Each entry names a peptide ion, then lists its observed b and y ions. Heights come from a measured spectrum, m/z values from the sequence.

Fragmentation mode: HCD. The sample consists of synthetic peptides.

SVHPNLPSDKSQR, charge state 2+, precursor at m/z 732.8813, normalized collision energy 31
175.119 23 y1
324.167 532 b3
373.203 23 b7^2
518.305 158 y4
535.262 21 b5
571.302 271 y10^2
639.831 229 y11^2
648.346 38 b6
817.416 266 y7
930.500 66 y8
947.458 19 b9
1044.543 86 y9
1141.596 999 y10

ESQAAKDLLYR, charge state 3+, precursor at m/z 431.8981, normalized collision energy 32
169.595 7 y2^2
175.119 300 y1
217.082 22 b2
226.137 24 y3^2
282.679 6 y4^2
338.182 999 y2
340.192 11 y5^2
345.140 9 b3
404.240 317 y6^2
416.178 6 b4
439.758 206 y7^2
451.266 858 y3
475.277 306 y8^2
487.215 5 b5
539.306 26 y9^2
564.350 420 y4
582.822 80 y10^2
679.377 724 y5
730.337 15 b7
807.472 134 y6
843.421 4 b8
878.509 86 y7
949.547 52 y8

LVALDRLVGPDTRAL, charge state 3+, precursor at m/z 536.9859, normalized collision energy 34
132.102 7 y1
203.139 9 y2
213.160 168 b2
284.197 31 b3
334.708 4 b6^2
336.687 28 y6^2
359.240 6 y3
365.198 5 y7^2
460.288 418 y4
549.325 91 y10^2
575.315 24 y5
606.838 67 y11^2
663.380 125 y12^2
668.409 51 b6
672.367 26 y6
698.899 999 y13^2
729.389 81 y7
739.428 1 b14^2
748.433 147 y14^2
781.493 13 b7
828.457 24 y8
880.561 7 b8
941.541 17 y9

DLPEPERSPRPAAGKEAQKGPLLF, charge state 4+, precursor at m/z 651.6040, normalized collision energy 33
166.086 999 y1
229.118 160 b2
279.170 380 y2
326.171 11 b3
455.214 16 b4
489.307 24 y4
577.632 57 b16^3
589.302 77 b10^2
601.311 37 b17^3
641.702 20 y18^3
643.997 10 b18^3
684.716 43 y19^3
686.696 116 b19^3
705.703 124 b20^3
708.865 17 b13^2
717.067 28 y20^3
775.749 554 b22^3
792.432 193 y22^3
801.423 109 b15^2
813.443 227 b23^3
865.945 30 b16^2
873.519 24 y8
901.463 28 b17^2
965.492 77 b18^2
1002.562 16 y9
1029.540 60 b19^2
1058.051 30 b20^2

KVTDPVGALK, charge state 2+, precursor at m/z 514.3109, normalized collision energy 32
147.113 228 y1
228.171 129 b2
244.166 12 y5^2
260.197 113 y2
292.692 8 y6^2
320.687 7 b6^2
329.218 37 b3
331.234 47 y3
349.198 19 b7^2
384.716 8 b8^2
388.255 178 y4
441.258 8 b9^2
444.245 212 b4
487.324 26 y5
584.377 999 y6
697.388 53 b7
699.404 134 y7
768.425 150 b8
800.451 988 y8
881.509 99 b9
899.520 415 y9

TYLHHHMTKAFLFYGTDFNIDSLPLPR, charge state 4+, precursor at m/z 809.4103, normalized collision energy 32
175.119 108 y1
241.658 128 y4^2
265.118 58 b2
272.172 232 y2
385.256 50 y3
482.309 999 y4
515.261 93 b4
595.393 80 y5
610.803 38 b10^2
652.320 62 b5
682.425 330 y6
684.338 61 b11^2
688.665 48 b17^3
722.875 70 y13^2
738.725 48 y19^3
740.880 72 b12^2
775.702 38 b19^3
789.379 63 b6
797.452 622 y7
804.407 84 y14^2
813.397 28 b20^3
814.414 109 b13^2
895.945 83 b14^2
907.460 31 y23^3
910.536 95 y8
920.420 36 b7
924.456 84 b15^2
974.980 30 b16^2
1032.493 192 b17^2
1106.028 50 b18^2
1149.562 44 b9
1163.049 129 b19^2

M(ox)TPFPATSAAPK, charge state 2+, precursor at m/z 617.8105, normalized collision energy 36
147.113 157 y1
244.166 475 y2
249.090 312 b2
315.203 96 y3
371.708 260 y8^2
386.240 51 y4
445.243 43 y9^2
473.272 79 y5
574.320 152 y6
645.357 109 y7
742.409 999 y8
889.478 153 y9
986.531 355 y10

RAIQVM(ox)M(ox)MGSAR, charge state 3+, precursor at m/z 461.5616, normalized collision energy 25
175.119 35 y1
235.148 207 b4^2
284.682 162 b5^2
333.188 86 y3
334.646 83 y6^2
341.230 201 b3
358.200 378 b6^2
390.210 937 y4
408.164 327 y7^2
431.717 195 b7^2
457.698 108 y8^2
469.288 767 b4
521.250 434 y5
568.357 999 b5
668.285 427 y6
715.392 236 b6
815.321 218 y7
862.427 103 b7
914.389 41 y8

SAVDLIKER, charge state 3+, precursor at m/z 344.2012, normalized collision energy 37
159.076 214 b2
175.119 756 y1
216.632 16 y3^2
258.145 41 b3
273.174 83 y4^2
304.162 279 y2
329.716 95 y5^2
373.172 24 b4
387.229 133 y6^2
432.257 999 y3
436.764 21 y7^2
472.282 2 y8^2
545.341 725 y4
599.340 23 b6
658.425 385 y5
773.452 499 y6
872.520 11 y7